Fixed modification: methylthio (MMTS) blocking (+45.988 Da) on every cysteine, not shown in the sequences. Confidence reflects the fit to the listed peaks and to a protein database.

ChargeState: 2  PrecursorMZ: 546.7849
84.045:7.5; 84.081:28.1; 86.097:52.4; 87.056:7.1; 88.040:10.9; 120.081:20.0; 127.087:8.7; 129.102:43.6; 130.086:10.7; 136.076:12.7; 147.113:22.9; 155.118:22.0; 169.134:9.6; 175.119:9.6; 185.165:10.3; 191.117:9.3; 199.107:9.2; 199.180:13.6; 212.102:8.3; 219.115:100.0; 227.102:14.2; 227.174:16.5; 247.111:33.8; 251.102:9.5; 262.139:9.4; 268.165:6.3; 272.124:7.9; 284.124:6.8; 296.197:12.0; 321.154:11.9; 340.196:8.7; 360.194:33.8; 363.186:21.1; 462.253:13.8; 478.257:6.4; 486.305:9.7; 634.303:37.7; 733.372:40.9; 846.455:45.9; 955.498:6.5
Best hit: M[Oxidation]VLVGDVTDK 99%
Mass error: +1.8 ppm; Matched intensity: 68%; Backbone bonds with an ion: 7 of 9
Annotated peaks:
84.045:7.5 ?; 84.081:28.1 immonium K-NH3; 86.097:52.4 immonium L/I; 87.056:7.1 ?; 88.040:10.9 immonium D; 120.081:20.0 ?; 127.087:8.7 ?; 129.102:43.6 y1-H2O; 130.086:10.7 y1-NH3; 136.076:12.7 ?; 147.113:22.9 y1; 155.118:22.0 ?; 169.134:9.6 ?; 175.119:9.6 ?; 185.165:10.3 ?; 191.117:9.3 ?; 199.107:9.2 ?; 199.180:13.6 ?; 212.102:8.3 ?; 219.115:100.0 a2; 227.102:14.2 ?; 227.174:16.5 ?; 247.111:33.8 b2; 251.102:9.5 ?; 262.139:9.4 y2; 268.165:6.3 ?; 272.124:7.9 int. VGD; 284.124:6.8 ?; 296.197:12.0 b3-CH4SO; 321.154:11.9 ?; 340.196:8.7 ?; 360.194:33.8 b3; 363.186:21.1 y3; 462.253:13.8 y4; 478.257:6.4 ?; 486.305:9.7 ?; 634.303:37.7 y6; 733.372:40.9 y7; 846.455:45.9 y8; 955.498:6.5 ?

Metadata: Sample species: Saccharomyces cerevisiae. Recorded for this sample: material: whole cell lysate, affinity pulldown eluate; medium: YPD; time: mid-exponential phase. Peptides were produced with trypsin as the protease. Mass spectrometer used: Q Exactive.